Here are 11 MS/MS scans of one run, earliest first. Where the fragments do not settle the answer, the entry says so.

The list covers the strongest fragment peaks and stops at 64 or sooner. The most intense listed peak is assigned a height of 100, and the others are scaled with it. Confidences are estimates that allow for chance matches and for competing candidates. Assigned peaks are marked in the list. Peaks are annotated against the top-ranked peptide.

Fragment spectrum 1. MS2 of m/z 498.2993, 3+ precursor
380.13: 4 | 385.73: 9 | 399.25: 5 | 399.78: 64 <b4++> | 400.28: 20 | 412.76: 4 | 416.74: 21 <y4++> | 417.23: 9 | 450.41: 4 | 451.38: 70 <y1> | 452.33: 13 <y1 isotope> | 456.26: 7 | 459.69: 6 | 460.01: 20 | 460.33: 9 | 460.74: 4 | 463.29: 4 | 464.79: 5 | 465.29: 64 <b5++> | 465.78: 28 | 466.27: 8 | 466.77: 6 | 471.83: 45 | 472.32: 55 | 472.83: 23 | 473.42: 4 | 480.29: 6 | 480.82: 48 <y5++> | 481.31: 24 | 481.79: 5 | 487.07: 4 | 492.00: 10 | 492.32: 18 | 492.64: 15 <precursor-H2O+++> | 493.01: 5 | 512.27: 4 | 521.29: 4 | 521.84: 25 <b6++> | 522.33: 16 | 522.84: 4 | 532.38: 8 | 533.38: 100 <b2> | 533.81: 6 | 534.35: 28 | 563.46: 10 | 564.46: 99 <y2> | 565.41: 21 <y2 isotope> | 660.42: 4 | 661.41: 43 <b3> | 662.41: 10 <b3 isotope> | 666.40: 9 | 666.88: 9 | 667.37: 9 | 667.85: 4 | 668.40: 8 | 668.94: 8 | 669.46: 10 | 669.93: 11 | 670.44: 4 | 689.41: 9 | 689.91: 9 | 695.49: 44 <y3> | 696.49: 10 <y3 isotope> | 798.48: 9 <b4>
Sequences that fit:
1) [TMTpro]-LDQHMLK[TMTpro] | 0.99
Modified residues: a TMTpro tag on the N-terminus and a TMTpro tag on K7 | Precursor mass error: +2.1 ppm | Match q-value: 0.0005

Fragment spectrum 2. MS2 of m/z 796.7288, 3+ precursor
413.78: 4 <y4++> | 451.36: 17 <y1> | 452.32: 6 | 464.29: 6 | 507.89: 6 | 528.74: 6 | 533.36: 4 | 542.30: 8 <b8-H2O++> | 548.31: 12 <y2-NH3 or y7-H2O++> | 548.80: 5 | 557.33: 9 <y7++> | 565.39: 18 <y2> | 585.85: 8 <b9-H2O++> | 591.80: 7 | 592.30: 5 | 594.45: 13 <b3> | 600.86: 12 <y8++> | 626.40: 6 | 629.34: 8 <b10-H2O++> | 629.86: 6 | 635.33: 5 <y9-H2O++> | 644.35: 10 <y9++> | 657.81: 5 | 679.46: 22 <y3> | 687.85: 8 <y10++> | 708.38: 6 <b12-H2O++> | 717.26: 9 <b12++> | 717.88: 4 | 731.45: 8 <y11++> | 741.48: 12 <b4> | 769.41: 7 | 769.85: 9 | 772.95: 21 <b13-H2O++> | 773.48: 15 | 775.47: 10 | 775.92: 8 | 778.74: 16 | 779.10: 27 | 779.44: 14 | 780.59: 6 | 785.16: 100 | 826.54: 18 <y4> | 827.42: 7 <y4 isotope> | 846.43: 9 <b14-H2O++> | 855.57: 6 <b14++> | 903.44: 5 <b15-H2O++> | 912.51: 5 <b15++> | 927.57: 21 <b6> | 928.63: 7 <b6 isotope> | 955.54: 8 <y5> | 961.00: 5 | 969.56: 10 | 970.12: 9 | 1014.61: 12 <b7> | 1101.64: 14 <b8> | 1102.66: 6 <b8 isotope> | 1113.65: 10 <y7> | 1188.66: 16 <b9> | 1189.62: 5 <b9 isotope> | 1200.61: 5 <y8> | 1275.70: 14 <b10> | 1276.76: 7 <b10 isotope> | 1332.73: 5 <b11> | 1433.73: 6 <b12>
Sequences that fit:
1) [TMTpro]-FAAFGESSSSGTEM[Oxidation]NNK[TMTpro] | 0.99
Modified residues: a TMTpro tag on the N-terminus, oxidation on M14 and a TMTpro tag on K17 | Precursor mass error: +3.6 ppm | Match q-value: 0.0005 | Source protein: Tubulin polymerization promoting protein family member 2 (TPPP2, F7GL65)

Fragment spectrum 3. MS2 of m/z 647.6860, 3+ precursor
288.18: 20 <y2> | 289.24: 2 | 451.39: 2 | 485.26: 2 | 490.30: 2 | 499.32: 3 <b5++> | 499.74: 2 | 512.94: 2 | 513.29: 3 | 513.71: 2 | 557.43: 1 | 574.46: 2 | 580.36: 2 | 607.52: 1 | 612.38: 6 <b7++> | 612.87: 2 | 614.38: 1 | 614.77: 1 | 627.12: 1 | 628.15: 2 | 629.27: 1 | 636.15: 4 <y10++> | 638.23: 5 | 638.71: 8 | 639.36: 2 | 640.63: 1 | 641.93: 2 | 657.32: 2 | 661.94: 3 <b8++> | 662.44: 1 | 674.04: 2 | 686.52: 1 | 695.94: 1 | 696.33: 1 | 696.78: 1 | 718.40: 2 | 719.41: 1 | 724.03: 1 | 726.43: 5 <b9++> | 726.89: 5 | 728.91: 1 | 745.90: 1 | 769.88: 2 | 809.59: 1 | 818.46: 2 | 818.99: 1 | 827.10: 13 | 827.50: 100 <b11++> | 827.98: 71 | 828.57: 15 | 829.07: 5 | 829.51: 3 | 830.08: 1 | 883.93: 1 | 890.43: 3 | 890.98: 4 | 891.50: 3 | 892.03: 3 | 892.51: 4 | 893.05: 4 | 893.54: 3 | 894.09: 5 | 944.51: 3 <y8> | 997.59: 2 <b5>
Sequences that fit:
1) [TMTpro]-RIPYYPEVESDLR | 0.99
Modified residues: a TMTpro tag on the N-terminus | Precursor mass error: +1.7 ppm | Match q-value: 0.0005

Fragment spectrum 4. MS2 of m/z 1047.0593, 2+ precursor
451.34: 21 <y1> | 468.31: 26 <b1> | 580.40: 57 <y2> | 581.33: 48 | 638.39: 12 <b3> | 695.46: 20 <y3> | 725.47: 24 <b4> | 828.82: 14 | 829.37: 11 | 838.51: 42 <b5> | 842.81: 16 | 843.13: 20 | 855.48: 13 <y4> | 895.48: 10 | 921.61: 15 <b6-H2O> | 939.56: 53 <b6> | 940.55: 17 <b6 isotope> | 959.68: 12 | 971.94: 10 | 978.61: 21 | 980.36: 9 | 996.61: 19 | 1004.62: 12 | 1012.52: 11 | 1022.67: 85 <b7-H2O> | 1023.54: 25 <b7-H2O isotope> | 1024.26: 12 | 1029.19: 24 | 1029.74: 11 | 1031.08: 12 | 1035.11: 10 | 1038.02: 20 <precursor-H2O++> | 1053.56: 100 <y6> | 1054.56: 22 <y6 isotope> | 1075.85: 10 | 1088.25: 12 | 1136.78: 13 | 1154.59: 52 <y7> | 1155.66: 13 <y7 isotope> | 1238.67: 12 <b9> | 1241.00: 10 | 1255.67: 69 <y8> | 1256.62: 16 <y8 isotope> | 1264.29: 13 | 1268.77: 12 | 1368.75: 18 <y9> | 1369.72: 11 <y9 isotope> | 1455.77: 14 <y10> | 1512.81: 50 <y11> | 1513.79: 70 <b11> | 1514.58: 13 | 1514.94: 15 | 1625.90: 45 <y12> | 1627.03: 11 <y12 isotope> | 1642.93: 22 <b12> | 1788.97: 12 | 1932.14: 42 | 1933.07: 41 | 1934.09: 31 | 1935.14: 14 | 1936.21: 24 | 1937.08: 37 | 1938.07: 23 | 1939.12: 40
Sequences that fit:
1) [TMTpro]-YLGSLTTPTC[Carbamidomethyl]DEK[TMTpro] | 0.99
Modified residues: a TMTpro tag on the N-terminus, carbamidomethylation on C10 and a TMTpro tag on K13 | Precursor mass error: +1.6 ppm | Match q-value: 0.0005

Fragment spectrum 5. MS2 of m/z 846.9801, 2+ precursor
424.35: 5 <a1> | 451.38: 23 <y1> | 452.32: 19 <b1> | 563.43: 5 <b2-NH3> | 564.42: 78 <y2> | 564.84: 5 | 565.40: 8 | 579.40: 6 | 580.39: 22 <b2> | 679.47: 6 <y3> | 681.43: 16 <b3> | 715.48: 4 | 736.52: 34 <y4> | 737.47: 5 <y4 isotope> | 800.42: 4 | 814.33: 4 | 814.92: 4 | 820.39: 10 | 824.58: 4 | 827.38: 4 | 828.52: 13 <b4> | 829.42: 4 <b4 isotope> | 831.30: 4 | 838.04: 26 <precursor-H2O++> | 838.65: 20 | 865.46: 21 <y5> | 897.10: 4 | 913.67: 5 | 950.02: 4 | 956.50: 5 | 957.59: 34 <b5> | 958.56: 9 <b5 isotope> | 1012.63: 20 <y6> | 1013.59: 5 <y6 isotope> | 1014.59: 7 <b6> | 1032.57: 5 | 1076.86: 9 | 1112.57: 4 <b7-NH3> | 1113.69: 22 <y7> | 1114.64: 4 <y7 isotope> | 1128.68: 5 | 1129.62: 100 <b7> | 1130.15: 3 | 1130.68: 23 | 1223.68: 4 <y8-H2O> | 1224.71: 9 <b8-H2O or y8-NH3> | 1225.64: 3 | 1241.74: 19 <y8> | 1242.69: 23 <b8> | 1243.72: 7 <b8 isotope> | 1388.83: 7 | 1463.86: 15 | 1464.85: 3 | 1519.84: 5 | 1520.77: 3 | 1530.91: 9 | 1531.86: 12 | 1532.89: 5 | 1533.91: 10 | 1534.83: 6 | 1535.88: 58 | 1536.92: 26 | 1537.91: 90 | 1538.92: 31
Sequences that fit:
1) [TMTpro]-FQTFEGDLK[TMTpro] | 0.99
Modified residues: a TMTpro tag on the N-terminus and a TMTpro tag on K9 | Precursor mass error: +4.5 ppm | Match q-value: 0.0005 | Source protein: Matrix metalloproteinase-9 (MMP9, H9Z944)

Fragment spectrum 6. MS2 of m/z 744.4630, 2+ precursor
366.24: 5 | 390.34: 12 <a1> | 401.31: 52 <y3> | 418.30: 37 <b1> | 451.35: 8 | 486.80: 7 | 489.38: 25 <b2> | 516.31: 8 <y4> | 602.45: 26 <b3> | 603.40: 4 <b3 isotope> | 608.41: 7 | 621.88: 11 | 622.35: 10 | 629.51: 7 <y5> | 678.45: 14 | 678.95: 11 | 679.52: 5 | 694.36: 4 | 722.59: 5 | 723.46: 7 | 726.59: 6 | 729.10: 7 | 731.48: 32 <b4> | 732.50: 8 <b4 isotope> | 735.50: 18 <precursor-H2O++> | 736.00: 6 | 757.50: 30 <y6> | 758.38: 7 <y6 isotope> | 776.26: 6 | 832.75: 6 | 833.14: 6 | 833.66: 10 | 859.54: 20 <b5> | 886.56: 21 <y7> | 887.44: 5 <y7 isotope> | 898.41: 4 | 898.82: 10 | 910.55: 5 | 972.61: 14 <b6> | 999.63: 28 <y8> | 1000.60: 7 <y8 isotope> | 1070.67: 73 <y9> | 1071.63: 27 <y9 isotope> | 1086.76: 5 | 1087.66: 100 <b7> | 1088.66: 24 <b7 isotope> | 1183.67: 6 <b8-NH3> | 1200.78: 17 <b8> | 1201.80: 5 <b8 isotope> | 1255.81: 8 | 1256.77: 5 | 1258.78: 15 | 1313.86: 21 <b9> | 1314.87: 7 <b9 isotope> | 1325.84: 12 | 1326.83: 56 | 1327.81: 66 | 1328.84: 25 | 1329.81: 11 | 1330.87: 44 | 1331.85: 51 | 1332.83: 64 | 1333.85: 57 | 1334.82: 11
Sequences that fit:
1) [TMTpro]-LALEQIDLIR | 0.99
Modified residues: a TMTpro tag on the N-terminus | Precursor mass error: +4.8 ppm | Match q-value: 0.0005

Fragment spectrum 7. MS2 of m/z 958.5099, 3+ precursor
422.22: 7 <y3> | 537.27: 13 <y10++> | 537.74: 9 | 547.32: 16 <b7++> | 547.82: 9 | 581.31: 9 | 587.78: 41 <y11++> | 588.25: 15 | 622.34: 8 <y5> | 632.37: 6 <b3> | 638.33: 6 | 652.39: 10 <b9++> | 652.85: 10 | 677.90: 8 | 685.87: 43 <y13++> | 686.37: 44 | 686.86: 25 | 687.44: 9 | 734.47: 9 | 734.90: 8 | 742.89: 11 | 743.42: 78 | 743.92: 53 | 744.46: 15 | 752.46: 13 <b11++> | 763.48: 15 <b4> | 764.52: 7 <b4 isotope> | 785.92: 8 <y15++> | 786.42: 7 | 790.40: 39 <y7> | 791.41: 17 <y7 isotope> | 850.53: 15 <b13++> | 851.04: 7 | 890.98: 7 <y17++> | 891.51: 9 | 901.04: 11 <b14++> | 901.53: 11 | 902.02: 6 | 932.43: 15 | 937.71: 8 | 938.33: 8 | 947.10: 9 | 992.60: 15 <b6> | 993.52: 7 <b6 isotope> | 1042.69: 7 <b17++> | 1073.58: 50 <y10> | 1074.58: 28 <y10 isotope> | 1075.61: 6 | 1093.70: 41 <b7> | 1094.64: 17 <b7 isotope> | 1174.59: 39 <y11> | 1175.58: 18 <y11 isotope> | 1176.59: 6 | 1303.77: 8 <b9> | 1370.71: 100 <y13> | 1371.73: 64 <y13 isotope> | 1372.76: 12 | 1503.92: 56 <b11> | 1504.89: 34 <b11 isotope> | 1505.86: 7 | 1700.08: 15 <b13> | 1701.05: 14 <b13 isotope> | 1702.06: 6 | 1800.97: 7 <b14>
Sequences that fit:
1) [TMTpro]-DIVMTQTPLSLPVTPGEPASISC[Carbamidomethyl]R | 0.90
Modified residues: a TMTpro tag on the N-terminus and carbamidomethylation on C23 | Precursor mass error: +2.8 ppm | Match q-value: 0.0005

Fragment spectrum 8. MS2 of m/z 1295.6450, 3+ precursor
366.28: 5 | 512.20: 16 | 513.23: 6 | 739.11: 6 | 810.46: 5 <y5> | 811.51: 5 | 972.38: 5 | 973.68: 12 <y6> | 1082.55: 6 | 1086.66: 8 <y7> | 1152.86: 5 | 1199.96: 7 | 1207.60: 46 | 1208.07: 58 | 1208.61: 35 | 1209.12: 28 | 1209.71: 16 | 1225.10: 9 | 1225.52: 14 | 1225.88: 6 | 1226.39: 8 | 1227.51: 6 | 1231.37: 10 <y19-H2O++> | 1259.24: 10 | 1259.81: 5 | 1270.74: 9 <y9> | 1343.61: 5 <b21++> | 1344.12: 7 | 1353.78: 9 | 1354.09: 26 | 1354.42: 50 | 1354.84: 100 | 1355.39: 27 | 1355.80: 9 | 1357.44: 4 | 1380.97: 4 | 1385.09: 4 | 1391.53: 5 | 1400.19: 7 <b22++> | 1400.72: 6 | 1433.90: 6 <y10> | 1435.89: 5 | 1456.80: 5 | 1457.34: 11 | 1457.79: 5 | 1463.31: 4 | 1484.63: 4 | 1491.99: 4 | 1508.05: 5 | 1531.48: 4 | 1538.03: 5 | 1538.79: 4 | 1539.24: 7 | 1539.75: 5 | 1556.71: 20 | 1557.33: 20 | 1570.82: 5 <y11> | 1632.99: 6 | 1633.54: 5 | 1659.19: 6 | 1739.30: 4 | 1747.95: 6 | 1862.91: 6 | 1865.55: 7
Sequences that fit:
1) [TMTpro]-SPHWGSTYSVSVVETDYDHYALLYSQGSK[TMTpro] | 0.90
Modified residues: a TMTpro tag on the N-terminus and a TMTpro tag on K29 | Precursor mass error: -1.5 ppm | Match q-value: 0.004 | Source protein: Prostaglandin-H2 D-isomerase (PTGDS, F7EEW0)

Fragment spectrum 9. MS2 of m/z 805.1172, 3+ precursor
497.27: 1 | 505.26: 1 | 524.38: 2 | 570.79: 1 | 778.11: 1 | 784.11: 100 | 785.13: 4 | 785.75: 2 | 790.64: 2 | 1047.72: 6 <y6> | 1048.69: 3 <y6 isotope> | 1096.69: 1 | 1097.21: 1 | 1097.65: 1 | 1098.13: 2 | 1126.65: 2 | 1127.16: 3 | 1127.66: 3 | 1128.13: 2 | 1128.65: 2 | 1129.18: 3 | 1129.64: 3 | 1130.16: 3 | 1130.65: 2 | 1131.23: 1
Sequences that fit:
1) [TMTpro]-M[Oxidation]EEVEAMLLPETLK[TMTpro]R | 0.30
2) [TMTpro]-MEEVEAM[Oxidation]LLPETLK[TMTpro]R | 0.25
Localization is not certain.

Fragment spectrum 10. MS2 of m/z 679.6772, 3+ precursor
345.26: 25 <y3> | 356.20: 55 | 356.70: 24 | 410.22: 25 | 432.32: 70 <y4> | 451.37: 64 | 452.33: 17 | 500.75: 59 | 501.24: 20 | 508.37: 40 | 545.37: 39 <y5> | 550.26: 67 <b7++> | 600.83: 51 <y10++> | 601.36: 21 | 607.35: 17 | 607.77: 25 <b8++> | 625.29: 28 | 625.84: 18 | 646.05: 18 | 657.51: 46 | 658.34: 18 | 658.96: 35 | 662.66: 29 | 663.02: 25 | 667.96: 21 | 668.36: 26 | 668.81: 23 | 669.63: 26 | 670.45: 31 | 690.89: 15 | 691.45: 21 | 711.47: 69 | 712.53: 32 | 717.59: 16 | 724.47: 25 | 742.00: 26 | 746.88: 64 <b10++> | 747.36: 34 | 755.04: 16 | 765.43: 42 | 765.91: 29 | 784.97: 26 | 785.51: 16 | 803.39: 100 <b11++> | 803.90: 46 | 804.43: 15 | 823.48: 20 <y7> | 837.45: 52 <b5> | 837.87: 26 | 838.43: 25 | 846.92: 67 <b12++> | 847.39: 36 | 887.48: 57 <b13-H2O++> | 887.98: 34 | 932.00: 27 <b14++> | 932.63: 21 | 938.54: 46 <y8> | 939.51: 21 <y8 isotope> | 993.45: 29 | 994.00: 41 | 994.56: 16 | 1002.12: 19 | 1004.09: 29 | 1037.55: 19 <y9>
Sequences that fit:
1) [TMTpro]-EAC[Carbamidomethyl]TAYVDFMISVAR | 0.90
Modified residues: a TMTpro tag on the N-terminus and carbamidomethylation on C3 | Precursor mass error: +3.2 ppm | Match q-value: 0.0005 | Source protein: Neprilysin (MME, F7H3Y6)

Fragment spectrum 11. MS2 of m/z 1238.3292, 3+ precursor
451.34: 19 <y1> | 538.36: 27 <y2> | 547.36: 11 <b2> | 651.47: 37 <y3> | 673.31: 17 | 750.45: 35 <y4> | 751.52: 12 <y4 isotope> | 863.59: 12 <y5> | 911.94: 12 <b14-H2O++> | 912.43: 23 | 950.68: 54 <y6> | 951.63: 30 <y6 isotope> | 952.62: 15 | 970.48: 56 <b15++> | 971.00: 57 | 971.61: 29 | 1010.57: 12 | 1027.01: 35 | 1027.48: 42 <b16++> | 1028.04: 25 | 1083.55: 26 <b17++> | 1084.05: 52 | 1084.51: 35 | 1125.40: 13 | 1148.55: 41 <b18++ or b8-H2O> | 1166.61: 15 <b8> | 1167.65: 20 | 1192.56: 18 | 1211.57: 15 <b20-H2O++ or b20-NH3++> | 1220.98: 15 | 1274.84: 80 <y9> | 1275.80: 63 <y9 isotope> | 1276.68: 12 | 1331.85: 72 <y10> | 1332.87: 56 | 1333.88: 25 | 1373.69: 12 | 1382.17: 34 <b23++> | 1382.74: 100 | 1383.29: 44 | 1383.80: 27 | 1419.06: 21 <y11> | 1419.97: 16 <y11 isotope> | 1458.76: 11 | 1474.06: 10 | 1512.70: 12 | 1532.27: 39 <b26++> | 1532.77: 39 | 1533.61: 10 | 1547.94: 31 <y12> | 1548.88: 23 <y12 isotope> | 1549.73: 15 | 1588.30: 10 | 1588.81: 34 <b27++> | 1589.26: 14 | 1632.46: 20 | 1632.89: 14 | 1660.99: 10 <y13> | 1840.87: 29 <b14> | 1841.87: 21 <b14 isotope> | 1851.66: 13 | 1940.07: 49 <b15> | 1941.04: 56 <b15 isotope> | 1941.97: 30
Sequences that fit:
1) [TMTpro]-EISC[Carbamidomethyl]DSGLGC[Carbamidomethyl]QDTLVLIESGPQVSLVLSK[TMTpro] | 0.99
Modified residues: a TMTpro tag on the N-terminus, carbamidomethylation on C4, carbamidomethylation on C10 and a TMTpro tag on K29 | Precursor mass error: +2.6 ppm | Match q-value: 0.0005 | Source protein: CD177 molecule (CD177, F7H098)

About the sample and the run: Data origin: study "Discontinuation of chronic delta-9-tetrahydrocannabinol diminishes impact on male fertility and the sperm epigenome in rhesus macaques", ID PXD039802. This sample is of Macaca mulatta origin. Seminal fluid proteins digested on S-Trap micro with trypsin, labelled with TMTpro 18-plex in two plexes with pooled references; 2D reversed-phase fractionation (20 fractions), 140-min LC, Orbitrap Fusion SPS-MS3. Conditions of this sample: run type: fraction series; material: seminal fluid; mixed conditions: pre-THC, moderate THC, heavy THC and post-discontinuation samples plus pooled reference. The enzyme used for digestion was trypsin. Spectrometer: Orbitrap Fusion. Fragment tolerance: 0.5 m/z.